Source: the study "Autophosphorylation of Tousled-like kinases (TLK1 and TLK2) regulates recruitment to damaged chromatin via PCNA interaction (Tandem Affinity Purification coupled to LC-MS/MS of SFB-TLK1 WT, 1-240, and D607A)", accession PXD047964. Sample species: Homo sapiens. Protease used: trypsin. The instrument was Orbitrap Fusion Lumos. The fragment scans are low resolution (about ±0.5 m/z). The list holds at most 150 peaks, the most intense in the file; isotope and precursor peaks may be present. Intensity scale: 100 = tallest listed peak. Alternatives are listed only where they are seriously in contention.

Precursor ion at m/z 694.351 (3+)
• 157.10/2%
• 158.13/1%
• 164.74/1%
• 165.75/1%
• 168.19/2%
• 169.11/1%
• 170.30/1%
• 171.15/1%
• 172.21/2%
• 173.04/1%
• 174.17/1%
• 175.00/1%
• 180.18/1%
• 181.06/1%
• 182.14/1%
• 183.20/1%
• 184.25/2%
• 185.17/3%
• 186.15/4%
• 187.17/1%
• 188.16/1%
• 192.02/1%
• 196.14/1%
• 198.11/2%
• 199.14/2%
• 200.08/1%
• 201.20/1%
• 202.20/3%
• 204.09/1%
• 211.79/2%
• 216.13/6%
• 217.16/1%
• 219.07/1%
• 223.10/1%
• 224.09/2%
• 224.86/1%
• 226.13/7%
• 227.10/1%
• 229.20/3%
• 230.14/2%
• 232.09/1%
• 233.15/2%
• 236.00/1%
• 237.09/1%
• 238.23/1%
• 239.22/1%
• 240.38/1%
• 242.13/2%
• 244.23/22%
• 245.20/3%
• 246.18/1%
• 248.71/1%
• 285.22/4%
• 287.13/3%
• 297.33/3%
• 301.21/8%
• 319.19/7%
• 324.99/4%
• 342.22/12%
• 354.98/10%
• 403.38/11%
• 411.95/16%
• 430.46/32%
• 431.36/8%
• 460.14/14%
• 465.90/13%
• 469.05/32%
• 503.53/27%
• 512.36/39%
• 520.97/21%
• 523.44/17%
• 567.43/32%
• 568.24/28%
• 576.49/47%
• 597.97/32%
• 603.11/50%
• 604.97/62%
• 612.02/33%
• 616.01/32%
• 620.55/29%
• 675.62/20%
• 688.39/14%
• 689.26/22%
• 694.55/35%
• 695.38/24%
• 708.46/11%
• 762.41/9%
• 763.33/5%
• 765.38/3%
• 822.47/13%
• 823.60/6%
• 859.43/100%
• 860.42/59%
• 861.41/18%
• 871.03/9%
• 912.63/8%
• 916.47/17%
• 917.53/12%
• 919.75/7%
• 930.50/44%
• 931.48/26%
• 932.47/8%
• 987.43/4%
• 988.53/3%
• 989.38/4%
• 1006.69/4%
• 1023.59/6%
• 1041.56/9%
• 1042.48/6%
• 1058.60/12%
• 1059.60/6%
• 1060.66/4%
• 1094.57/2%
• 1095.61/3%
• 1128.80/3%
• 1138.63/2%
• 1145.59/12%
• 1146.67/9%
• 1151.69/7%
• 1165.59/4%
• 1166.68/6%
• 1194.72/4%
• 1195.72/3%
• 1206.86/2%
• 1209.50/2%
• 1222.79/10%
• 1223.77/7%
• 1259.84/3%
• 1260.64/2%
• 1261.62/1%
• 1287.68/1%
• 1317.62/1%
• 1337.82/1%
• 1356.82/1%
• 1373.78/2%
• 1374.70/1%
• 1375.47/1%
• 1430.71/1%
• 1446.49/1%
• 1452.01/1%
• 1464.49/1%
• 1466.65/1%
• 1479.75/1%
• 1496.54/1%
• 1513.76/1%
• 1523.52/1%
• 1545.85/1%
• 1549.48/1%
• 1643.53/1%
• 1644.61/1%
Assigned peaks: {"226.13": "y2-18", "244.23": "y2", "319.19": "b5^2+", "342.22": "b2", "354.98": "b6^2+", "411.95": "b7^2+", "430.46": "y8^2+", "460.14": "y4", "465.90": "y9^2+", "469.05": "b8^2+", "503.53": "b9-18^2+ or b14^3+", "512.36": "b9^2+", "520.97": "y10-18^2+", "567.43": "b10-18^2+", "576.49": "b10^2+", "603.11": "b11-18^2+", "612.02": "b11^2+", "675.62": "y6", "688.39": "prec-18^3+", "708.46": "b6", "762.41": "y7", "763.33": "y7 13C", "822.47": "b7", "823.60": "b7 13C", "859.43": "y8", "860.42": "y8 13C", "930.50": "y9", "931.48": "y9 13C", "1023.59": "b9", "1041.56": "y10-17", "1042.48": "y10-17 13C", "1058.60": "y10", "1059.60": "y10 13C", "1145.59": "y11", "1146.67": "y11 13C", "1151.69": "b10", "1222.79": "b11", "1223.77": "b11 13C"}
Proposed sequence: RK[+57.0215]PPTANNSQAPSTNSEPK
Estimated confidence: 0.75
Precursor neutral mass: 2080.031 Da